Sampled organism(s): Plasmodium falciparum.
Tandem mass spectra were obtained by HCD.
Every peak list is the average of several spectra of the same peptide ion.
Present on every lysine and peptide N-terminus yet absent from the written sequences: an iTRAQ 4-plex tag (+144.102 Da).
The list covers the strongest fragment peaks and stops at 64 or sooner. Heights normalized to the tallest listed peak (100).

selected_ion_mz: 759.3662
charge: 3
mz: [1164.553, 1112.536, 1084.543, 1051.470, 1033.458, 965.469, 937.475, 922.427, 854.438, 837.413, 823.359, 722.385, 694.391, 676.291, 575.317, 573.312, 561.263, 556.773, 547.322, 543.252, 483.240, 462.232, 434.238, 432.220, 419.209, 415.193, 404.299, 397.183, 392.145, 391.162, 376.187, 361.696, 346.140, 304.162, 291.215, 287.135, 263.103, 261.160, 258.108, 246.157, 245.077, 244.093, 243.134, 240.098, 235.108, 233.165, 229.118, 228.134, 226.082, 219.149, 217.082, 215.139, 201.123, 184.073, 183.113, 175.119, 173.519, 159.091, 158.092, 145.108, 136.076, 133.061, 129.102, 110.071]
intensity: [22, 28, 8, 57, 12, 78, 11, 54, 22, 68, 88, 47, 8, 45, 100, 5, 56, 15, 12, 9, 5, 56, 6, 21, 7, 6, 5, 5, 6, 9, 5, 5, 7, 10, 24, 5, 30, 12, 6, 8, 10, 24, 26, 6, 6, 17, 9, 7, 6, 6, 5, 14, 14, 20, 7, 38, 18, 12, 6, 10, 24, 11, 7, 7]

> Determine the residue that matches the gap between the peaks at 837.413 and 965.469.
Observed difference: 128.056. Matching residue: glutamine (Q). Residue mass: 128.059.

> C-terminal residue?
Arginine, R.

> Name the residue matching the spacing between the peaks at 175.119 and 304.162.
Gap 129.043: glutamate (E), residue mass 129.043.

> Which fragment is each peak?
{"175.119": "y1", "304.162": "y2", "432.220": "y3", "561.263": "y4", "676.291": "y5", "823.359": "y6", "922.427": "y7", "1051.470": "y8", "1164.553": "y9", "246.157": "b1", "462.232": "b3", "575.317": "b4", "722.385": "b5", "837.413": "b6", "965.469": "b7", "1112.536": "b8", "158.092": "y1-NH3", "287.135": "y2-NH3", "415.193": "y3-NH3", "543.252": "y4-H2O", "1033.458": "y8-H2O", "434.238": "a3", "547.322": "a4", "694.391": "a5", "937.475": "a7", "1084.543": "a8", "201.123": "internal EV-CO", "215.139": "internal EL-CO", "217.082": "internal SE", "229.118": "internal EV", "233.165": "internal LF-CO", "235.108": "internal FD-CO", "240.098": "internal EQ-H2O", "243.134": "internal EL", "244.093": "internal DQ", "245.077": "internal DE", "258.108": "internal EQ", "261.160": "internal LF", "263.103": "internal FD", "376.187": "internal LFD", "391.162": "internal FDQ", "392.145": "internal FDE", "145.108": "tag ion"}

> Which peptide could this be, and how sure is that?
TSELFDQFLEVFDEQER (99%)